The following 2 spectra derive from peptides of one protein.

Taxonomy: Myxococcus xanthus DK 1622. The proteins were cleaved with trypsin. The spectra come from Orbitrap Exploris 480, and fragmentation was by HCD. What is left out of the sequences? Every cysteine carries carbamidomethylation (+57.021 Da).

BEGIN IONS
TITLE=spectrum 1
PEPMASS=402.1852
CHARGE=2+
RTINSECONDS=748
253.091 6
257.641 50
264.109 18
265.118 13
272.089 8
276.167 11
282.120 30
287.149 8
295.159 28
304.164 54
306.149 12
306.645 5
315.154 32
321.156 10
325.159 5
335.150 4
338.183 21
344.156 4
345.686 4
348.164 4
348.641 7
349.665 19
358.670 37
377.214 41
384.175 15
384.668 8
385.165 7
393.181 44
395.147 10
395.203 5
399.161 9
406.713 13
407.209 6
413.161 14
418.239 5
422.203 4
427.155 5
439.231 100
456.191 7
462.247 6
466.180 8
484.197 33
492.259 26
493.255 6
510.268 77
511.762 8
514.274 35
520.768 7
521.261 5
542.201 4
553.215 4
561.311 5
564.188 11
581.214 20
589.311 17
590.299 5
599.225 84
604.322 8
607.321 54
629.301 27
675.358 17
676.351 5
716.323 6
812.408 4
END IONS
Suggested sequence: SSDHTTR
Confidence: 0.98
Other candidates: none in contention
Peak labels: 276.167 [y2], 377.214 [y3], 514.274 [y4], 257.641 [y4^2], 629.301 [y5], 315.154 [y5^2], 358.670 [y6^2], 427.155 [b4], 306.149 [y5-H2O^2], 349.665 [y6-H2O^2], 272.089 [b3-H2O], 399.161 [a4], 393.181 [parent-H2O^2]

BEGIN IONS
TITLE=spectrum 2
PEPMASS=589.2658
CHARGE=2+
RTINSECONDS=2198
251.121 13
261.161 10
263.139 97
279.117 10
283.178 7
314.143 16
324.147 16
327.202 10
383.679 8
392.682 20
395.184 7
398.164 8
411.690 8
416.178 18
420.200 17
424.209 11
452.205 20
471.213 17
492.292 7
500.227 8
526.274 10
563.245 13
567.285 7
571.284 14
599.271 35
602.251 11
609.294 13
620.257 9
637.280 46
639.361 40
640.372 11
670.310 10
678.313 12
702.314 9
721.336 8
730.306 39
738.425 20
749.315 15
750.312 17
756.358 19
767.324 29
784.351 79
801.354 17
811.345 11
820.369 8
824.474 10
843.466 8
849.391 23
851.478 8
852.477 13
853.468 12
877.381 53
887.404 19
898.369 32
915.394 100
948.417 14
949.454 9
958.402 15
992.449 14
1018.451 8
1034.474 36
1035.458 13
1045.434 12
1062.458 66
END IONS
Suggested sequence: NAGAWHFMFP
Confidence: 0.99
Other candidates: none in contention
Peak labels: 263.139 [y2], 678.313 [y5], 992.449 [y8], 314.143 [b4], 500.227 [b5], 637.280 [b6], 784.351 [b7], 392.682 [b7^2], 915.394 [b8], 1062.458 [b9], 620.257 [b6-NH3], 767.324 [b7-NH3], 383.679 [b7-H2O^2], 898.369 [b8-NH3], 1045.434 [b9-NH3], 609.294 [a6], 756.358 [a7], 887.404 [a8], 1034.474 [a9], 251.121 [internal-FM-CO], 279.117 [internal-FM], 324.147 [internal-WH], 395.184 [internal-AWH], 416.178 [internal-HFM], 452.205 [internal-GAWH], 471.213 [internal-WHF], 563.245 [internal-HFMF], 602.251 [internal-WHFM]

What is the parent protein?
oxoglutarate dehydrogenase (succinyl-transferring) (sucA, Q1CZK3).

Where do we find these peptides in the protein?
SSDHTTR (318-324), NAGAWHFMFP (899-908).

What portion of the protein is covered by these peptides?
17 of 963 residues; coverage 2%.